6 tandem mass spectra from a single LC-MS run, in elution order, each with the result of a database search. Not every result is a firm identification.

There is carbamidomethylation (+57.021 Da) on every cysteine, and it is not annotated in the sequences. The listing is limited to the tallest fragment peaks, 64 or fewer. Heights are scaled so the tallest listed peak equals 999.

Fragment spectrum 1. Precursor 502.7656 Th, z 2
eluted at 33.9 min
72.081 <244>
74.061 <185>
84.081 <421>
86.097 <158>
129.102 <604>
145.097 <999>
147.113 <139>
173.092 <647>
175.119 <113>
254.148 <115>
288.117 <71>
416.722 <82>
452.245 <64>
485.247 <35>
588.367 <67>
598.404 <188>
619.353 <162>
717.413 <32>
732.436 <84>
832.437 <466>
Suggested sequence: TADEAEKLK
Conf.: 0.99
Calculated mass: 1003.5186 Da
Bond coverage: 5 of 8
Order not shown by the fragments: A5-L8
Annotated peaks:
- y1, 147.113
- y5, 588.367
- y6, 717.413
- y7, 832.437
- y7++, 416.722
- y8++, 452.245
- b2, 173.092
- b3, 288.117
- y1-H2O, 129.102
- a1, 74.061
- a2, 145.097
- Imm-K-NH3, 84.081
- Imm-L/I, 86.097

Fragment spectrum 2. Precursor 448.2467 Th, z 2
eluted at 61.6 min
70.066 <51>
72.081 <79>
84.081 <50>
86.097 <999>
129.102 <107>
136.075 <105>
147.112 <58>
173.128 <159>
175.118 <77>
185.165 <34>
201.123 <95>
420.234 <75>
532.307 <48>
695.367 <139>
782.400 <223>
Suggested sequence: ISYGNTIK
Conf.: 0.99
Calculated mass: 894.4811 Da
Bond coverage: 4 of 7
Order not shown by the fragments: G4-I7
Annotated peaks:
- y1, 147.112
- y5, 532.307
- y6, 695.367
- y7, 782.400
- b2, 201.123
- y1-H2O, 129.102
- a2, 173.128
- Imm-K-NH3, 84.081
- Imm-L/I, 86.097
- Imm-Y, 136.075

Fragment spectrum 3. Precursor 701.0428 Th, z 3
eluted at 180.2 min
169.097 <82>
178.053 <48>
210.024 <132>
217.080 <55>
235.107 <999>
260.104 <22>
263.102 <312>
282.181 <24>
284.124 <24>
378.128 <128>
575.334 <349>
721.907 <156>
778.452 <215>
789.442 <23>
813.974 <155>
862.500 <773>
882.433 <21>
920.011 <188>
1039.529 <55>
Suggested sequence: DFDPALLDDKLLREEALK
Conf.: 0.90
Calculated mass: 2100.1103 Da
Bond coverage: 5 of 17
Order not shown by the fragments: D1-F2, L7-K18
Annotated peaks:
- y12++, 721.907
- y13++, 778.452
- y14++, 813.974
- y15++, 862.500
- y15+++, 575.334
- y16++, 920.011
- b2, 263.102
- b3, 378.128
- a2, 235.107
- int PA, 169.097
- int PAL, 282.181
- int DPA, 284.124

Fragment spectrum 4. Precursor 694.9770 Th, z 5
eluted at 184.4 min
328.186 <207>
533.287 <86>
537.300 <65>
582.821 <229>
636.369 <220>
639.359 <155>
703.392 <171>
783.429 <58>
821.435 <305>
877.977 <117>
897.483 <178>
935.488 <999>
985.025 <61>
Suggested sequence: VKLSTNHGDIVLQLDAEKAPLTTENFVQYVK
Conf.: 0.90
Calculated mass: 3469.8457 Da
Bond coverage: 8 of 30
Order not shown by the fragments: V1-I10, L14-E24, Q28-K31
Annotated peaks:
- y4, 537.300
- y5, 636.369
- y6, 783.429
- y7, 897.483
- b10++, 533.287
- b11++, 582.821
- b12++, 639.359
- b13++, 703.392
- int DIV, 328.186

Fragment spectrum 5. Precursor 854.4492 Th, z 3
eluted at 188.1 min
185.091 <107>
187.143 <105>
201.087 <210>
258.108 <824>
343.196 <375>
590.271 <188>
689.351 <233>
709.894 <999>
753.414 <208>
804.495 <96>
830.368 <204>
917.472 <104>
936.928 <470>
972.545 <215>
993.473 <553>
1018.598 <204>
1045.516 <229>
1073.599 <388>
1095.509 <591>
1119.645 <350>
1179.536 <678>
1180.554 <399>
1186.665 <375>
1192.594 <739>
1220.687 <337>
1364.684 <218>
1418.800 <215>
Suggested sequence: AIRDGEFFENPVLTGAVDKAVGAGK
Conf.: 0.60
Annotated peaks:
- y11, 972.545
- y12, 1073.599
- y13, 1186.665
- b10, 1179.536
- b10++, 590.271

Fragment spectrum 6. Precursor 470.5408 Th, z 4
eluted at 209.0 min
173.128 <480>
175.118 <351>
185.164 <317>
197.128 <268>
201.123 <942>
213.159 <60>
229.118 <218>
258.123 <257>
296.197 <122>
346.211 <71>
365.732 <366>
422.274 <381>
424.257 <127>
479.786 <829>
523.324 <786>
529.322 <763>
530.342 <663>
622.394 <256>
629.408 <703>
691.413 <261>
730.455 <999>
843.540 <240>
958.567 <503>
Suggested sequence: VPVINVSLVDLTVNLKR
Conf.: 0.99
Calculated mass: 1878.1302 Da
Bond coverage: 11 of 16
Order not shown by the fragments: V1-P2, I4-N5, S7-L8, N14-K16
Annotated peaks:
- y1, 175.118
- y4, 530.342
- y5, 629.408
- y6, 730.455
- y6++, 365.732
- y7, 843.540
- y7++, 422.274
- y8, 958.567
- y8++, 479.786
- y9++, 529.322
- b2, 197.128
- b3, 296.197
- b5, 523.324
- b6, 622.394
- b7-H2O, 691.413
- int SL-CO, 173.128
- int VI-CO, 185.164
- int SL, 201.123
- int VI, 213.159
- int DL, 229.118
- int PVIN, 424.257

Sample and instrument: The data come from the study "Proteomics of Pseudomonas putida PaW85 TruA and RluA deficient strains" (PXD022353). The sample was obtained from Pseudomonas putida KT2440. The sample: strain: PaW85 (KT2440 isogenic); material: whole cells; genotype: rluA deletion; medium: M9 glucose + casamino acids; time: mid-log phase. The digest was prepared with trypsin. Instrument used: LTQ Orbitrap XL.